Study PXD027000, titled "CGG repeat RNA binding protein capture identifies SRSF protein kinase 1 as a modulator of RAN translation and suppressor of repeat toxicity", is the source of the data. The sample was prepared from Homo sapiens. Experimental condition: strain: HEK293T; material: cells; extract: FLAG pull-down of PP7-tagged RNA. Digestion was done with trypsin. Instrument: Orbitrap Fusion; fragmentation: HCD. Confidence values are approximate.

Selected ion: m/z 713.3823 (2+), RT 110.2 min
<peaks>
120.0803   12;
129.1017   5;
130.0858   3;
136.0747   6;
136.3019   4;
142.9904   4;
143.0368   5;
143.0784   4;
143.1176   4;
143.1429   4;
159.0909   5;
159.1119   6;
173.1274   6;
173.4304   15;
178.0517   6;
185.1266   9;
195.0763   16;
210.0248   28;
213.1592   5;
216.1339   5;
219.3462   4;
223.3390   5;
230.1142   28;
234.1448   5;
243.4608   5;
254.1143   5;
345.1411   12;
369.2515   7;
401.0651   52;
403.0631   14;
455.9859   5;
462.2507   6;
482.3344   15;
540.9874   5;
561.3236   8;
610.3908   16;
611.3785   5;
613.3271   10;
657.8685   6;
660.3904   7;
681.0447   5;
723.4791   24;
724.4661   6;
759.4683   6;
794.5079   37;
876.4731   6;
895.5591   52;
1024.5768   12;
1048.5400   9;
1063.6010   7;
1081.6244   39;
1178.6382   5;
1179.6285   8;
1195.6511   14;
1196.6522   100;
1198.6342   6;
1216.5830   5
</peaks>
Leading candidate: TQDGETALQLAIR(+10.01)
Match probability: 0.99
Mods: a heavy SILAC label on R13
Share of listed intensity explained: 50%
Cleavages seen: 9 of 12
From protein: Rabankyrin-5 (ANKFY1, Q9P2R3)
Species: Homo sapiens
Precursor neutral mass: 1424.750 Da
Assigned peaks:
185.1266 → y1
230.1142 → b2
345.1411 → b3
369.2515 → y3
482.3344 → y4
610.3908 → y5
723.4791 → y6
794.5079 → y7
895.5591 → y8
1063.6010 → y10-H2O
1081.6244 → y10
1178.6382 → y11-H2O
1179.6285 → y11-NH3
1196.6522 → y11